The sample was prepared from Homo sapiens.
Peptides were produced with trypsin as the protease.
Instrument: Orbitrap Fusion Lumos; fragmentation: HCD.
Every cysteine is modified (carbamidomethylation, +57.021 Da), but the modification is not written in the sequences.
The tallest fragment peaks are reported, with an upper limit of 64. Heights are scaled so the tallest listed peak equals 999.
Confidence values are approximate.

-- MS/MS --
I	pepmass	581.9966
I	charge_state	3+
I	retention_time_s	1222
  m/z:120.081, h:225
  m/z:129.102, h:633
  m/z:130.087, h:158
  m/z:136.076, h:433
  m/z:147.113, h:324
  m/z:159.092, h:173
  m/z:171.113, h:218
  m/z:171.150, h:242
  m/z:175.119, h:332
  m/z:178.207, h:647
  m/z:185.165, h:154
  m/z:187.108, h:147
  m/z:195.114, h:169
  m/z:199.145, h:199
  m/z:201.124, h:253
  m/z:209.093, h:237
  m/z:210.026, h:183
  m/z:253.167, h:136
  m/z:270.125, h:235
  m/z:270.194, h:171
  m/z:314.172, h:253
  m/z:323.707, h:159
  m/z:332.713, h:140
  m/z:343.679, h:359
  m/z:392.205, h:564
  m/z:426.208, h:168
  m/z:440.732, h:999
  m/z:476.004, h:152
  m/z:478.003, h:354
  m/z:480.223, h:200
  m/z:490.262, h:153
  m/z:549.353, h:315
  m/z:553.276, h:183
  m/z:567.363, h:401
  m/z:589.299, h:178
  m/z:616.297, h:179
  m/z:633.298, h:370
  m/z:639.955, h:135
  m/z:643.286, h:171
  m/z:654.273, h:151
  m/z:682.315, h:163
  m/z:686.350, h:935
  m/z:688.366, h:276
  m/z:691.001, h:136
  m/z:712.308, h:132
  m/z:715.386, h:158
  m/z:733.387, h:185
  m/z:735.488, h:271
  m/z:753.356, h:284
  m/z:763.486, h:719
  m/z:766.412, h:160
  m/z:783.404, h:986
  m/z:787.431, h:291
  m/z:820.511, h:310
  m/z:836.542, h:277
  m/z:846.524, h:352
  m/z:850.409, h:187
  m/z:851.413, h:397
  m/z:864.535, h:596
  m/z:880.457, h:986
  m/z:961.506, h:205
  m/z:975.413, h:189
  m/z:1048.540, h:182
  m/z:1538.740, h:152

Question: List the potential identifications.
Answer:
#1 LRPLSPVTPPPPNSGSK	confident, 99%

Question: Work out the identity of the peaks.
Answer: y1-H2O at 129.102, y1-NH3 at 130.087, y1 at 147.113, b3-H2O 2+ at 175.119, PP internal at 195.114, LS internal at 201.124, b2-NH3 at 253.167, b2 at 270.194, b6-H2O 2+ at 323.707, b6 2+ at 332.713, y7 2+ at 343.679, y8 2+ at 392.205, y9 2+ at 440.732, b5-H2O at 549.353, b5 at 567.363, y6 at 589.299, y7 at 686.350, a7 at 735.488, b7 at 763.486, y8 at 783.404, a8 at 836.542, b8-H2O at 846.524, b8 at 864.535, y9 at 880.457

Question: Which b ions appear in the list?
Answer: b2, b5, b6, b7 and b8.

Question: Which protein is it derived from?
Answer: Histone-lysine N-methyltransferase SETD5 (SETD5, Q9C0A6), residues 848 to 864.